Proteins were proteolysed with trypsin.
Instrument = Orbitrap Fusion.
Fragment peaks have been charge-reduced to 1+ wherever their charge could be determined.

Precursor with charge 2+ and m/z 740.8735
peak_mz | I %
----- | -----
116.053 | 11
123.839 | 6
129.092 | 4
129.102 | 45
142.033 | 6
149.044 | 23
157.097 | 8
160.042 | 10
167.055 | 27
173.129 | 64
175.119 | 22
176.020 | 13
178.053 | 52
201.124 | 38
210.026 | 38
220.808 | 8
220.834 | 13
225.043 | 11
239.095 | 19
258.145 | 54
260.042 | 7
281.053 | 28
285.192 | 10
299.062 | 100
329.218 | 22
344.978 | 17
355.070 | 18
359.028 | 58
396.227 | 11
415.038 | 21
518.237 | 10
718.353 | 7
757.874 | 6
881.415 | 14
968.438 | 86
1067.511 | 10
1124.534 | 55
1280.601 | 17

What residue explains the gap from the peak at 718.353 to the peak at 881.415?
The gap comes to 163.062. The residue that fits is tyrosine (Y), residue mass 163.063.

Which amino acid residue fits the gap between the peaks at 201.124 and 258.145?
gap=57.021; residue=glycine (G); residue mass=57.021

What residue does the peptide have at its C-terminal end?
It is arginine (R).

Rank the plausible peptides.
SIGVGVSYTVNNDR - confident

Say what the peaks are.
968.438 → y(8)
173.129 → a(2)
1124.534 → y(10)
258.145 → b(3)
129.102 → int GV-28
201.124 → b(2)
175.119 → y(1)
881.415 → y(7)
396.227 → b(5)-18
518.237 → y(4)
1067.511 → y(9)
157.097 → int GV
718.353 → y(6)

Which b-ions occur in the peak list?
b2 and b3.

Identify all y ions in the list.
y1, y4, y6, y7, y8, y9 and y10.